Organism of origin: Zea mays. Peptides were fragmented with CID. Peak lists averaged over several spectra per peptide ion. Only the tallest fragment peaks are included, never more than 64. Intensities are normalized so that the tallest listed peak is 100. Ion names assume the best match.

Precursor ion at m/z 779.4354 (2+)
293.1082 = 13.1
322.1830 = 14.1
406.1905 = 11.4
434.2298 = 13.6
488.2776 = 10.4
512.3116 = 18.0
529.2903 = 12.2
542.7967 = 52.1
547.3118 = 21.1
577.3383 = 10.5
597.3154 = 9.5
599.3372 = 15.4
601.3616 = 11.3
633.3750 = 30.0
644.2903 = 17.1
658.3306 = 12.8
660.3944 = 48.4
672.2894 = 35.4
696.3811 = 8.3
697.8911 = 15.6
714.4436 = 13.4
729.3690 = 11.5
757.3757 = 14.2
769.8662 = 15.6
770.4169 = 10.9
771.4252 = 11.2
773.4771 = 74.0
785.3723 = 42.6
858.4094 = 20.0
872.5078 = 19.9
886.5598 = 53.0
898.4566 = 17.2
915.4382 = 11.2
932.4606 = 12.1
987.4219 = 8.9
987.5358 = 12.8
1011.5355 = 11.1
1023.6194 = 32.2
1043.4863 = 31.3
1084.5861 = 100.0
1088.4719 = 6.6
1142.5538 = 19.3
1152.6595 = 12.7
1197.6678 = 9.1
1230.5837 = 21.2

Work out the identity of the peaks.
434.2298 y4+
547.3118 y5+ +L
660.3944 y6+ +I
773.4771 y7+ +I
886.5598 y8+ +L
1023.6194 y9+ +H
512.3116 y9++
1152.6595 y10+ +E
633.3750 y11++ +L
697.8911 y12++ +E
293.1082 b2+ +YE
406.1905 b3+ +L
672.2894 b5+ +EH
785.3723 b6+ +L
898.4566 b7+ +I
1011.5355 b8+ +I
644.2903 a5+
757.3757 a6+
770.4169 parent-H2O++

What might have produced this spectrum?
YELEHLIILTASR, very high, 99%

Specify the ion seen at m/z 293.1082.
Ion: b2+. m/z: 293.1082. Corresponds to the first 2 residues (YE), charge 1+.

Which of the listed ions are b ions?
b2, b3, b5, b6, b7 and b8.

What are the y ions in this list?
y4, y5, y6, y7, y8, y9, y10, y11 and y12.